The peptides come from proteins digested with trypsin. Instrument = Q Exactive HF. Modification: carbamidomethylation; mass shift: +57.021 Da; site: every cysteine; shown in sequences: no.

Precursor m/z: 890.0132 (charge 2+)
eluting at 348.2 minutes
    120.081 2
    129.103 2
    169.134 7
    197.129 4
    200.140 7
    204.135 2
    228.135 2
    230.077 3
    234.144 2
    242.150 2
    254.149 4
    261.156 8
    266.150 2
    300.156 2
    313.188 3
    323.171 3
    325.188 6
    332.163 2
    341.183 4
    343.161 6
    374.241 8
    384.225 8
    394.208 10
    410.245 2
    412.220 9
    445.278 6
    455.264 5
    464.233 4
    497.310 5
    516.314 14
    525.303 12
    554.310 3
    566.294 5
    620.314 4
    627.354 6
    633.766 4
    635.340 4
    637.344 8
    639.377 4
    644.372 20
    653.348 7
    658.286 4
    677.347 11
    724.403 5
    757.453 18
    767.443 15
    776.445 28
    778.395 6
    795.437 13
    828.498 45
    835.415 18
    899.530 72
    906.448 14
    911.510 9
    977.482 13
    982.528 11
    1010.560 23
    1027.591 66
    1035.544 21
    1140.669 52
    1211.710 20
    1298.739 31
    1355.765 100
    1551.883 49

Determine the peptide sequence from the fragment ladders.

Precursor neutral mass is 1778.012 Da (m/z 890.0132, charge state 2+).

With water plus a proton (19.018) as the starting point, the y ladder from the C-terminus reads:
y2 204.135: +185.117 = a gap (could be G + K, in either order)
y3 261.156: +57.021 = G
y4 374.241: +113.085 = L/I
y5 445.278: +71.037 = A
y6 516.314: +71.036 = A
y7 644.372: +128.058 = Q
y8 757.453: +113.081 = L/I
y9 828.498: +71.045 = A
y10 899.530: +71.032 = A
y11 1027.591: +128.061 = Q
y12 1140.669: +113.078 = L/I
y13 1211.710: +71.041 = A
y14 1298.739: +87.029 = S
y15 1355.765: +57.026 = G
y17 1551.883: +196.118 = a gap (could be P + V, in either order)
From the final y ion to the full peptide (MH+): 227.14 = a gap (could be A + R, or L/I + N, or Q + V, in either order)

b series, read from the N-terminus, starting from a proton (1.007):
b2 228.135: +227.128 = a gap (could be A + R, or L/I + N, or Q + V, in either order)
b3 325.188: +97.053 = P

From b 325.188, y 1355.765 and the neutral mass: 99.07 = V

Combined: [227.128 Da]PVGSALQAALQAALG[185.117 Da]. These steps give only the mass of each gap. L stands for leucine or isoleucine, which have the same mass.

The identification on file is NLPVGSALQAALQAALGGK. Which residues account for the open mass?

227.128 = NL (calculated 227.127)
185.117 = GK (calculated 185.116)
The whole peptide comes to 1778.005 Da, against 1778.012 measured.

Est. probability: 99%
Ions assigned: 1355.765 y15; 899.530 y10; 1027.591 y11; 1140.669 y12; 1551.883 y17; 828.498 y9; 1298.739 y14; 776.445 y17++; 1010.560 y11-NH3; 644.372 y7; 1211.710 y13; 757.453 y8; 767.443 y17-H2O++; 516.314 y6; 525.303 internal PVGSAL; 412.220 internal PVGSA; 374.241 y4; 384.225 internal ALQA; 261.156 y3; 169.134 internal PV-CO; 200.140 a2; 627.354 y7-NH3; 325.188 b3; 445.278 y5; 197.129 internal PV; 254.149 internal PVG; 341.183 internal PVGS; 313.188 internal ALQ; 228.135 b2; 242.150 internal LQ; 204.135 y2; 129.103 y1-H2O